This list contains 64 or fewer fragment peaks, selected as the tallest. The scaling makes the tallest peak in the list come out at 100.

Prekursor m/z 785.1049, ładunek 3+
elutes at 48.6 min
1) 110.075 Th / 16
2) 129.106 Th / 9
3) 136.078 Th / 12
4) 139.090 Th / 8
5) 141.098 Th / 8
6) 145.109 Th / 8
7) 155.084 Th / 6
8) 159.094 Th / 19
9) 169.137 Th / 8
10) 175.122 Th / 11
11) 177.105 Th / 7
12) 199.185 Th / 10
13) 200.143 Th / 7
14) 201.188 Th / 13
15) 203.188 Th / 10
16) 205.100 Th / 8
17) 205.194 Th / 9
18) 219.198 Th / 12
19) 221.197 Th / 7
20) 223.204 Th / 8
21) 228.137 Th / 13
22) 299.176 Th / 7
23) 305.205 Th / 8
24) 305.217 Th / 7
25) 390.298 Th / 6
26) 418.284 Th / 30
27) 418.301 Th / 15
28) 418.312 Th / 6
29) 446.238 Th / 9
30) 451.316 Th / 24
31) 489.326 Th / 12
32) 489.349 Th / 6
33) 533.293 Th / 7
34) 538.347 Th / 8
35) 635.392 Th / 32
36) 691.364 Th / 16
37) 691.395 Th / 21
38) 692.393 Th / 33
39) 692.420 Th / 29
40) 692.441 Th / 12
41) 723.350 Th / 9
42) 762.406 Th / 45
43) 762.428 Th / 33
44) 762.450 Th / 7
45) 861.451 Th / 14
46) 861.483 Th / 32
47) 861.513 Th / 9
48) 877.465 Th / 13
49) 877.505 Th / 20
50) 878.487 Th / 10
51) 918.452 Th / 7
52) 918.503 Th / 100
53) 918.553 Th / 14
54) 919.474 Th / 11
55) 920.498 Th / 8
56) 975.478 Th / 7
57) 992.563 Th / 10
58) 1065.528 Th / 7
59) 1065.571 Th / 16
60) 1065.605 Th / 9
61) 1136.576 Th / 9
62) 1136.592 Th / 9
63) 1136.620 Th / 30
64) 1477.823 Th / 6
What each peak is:
451.32,y1
538.35,y2
635.39,y3
692.42,y4
877.51,y6
418.30,b1
489.33,b2
691.40,b4
762.43,b5
861.51,b6
918.50,b7
1065.61,b8
1136.62,b9
390.30,a1
446.24,internal FALN
Top hit: (+304.21)-IASDAVGFALNLGQGPSK(+304.21) (0.99)
Bond coverage: 13 of 17; Protein: Galectin (LGALS2, A0ABI7ZHP8); Protein positions: 56-73; Protein's organism: Felis catus; Residues the ladder does not order: S3-D4, L10-L12, G13-Q14

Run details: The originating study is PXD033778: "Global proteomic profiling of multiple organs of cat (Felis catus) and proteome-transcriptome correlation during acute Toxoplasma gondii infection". Taxon: Felis catus. The sample: time: 7 days post-infection. Proteolytic enzyme: trypsin. MS/MS acquired on TripleTOF 5600.